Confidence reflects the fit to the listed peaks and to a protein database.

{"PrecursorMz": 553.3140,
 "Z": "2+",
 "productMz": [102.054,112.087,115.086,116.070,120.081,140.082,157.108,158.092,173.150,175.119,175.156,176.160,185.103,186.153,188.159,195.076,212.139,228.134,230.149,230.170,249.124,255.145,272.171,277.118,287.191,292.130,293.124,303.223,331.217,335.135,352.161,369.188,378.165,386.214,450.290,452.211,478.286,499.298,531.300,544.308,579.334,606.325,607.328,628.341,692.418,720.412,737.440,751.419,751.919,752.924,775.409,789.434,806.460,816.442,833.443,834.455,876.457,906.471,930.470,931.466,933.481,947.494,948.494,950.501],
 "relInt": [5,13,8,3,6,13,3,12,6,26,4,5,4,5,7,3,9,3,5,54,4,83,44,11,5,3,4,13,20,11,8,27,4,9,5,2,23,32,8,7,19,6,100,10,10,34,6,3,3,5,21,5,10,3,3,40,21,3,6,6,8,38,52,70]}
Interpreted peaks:
* 175.119 = y1 +R
* 272.171 = y2 +P
* 386.214 = y3 +N
* 499.298 = y4 +I
* 628.341 = y5 +E
* 775.409 = y6 +F
* 331.217 = b1 +[+229.1629]-T
* 478.286 = b2 +F
* 607.328 = b3 +E
* 720.412 = b4 +I
* 834.455 = b5 +N
* 157.108 = y1-H2O
* 158.092 = y1-NH3
* 255.145 = y2-NH3
* 369.188 = y3-NH3
* 816.442 = b5-H2O
* 303.223 = a1
* 450.290 = a2
* 579.334 = a3
* 692.418 = a4
* 806.460 = a5
* 544.308 = prec-H2O++
* 228.134 = int(IN)
* 249.124 = int(FE-CO)
* 277.118 = int(FE)
* 102.054 = E immonium
* 112.087 = R-NH3 immonium
* 120.081 = F immonium
* 230.170 = cleaved tag
Best match: [+229.1629]-TFEINPR
Match probability: 0.99
Also possible: none
PTMs: a TMT 6/10/11-plex tag on the N-terminus
Formula: C47[13C]4H81N12[15N]O14
Theoretical neutral mass: 1104.6130 Da
Matched intensity: 65%
Bond coverage: 6 of 6
Protein match: Endoplasmin (Hsp90b1, Q66HD0)
Residues: 684-690
Organism: Rattus norvegicus

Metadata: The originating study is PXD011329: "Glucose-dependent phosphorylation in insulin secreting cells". Material from Rattus norvegicus was analysed. Experimental condition: strain: INS-1E; material: cell lysate; medium: Krebs-Ringer bicarbonate HEPES buffer; multiplexed conditions: high glucose 16.7 mM and low glucose 2.5 mM at 5, 30 and 60 min. Proteolysis was carried out with trypsin. These spectra were measured on LTQ Orbitrap Elite.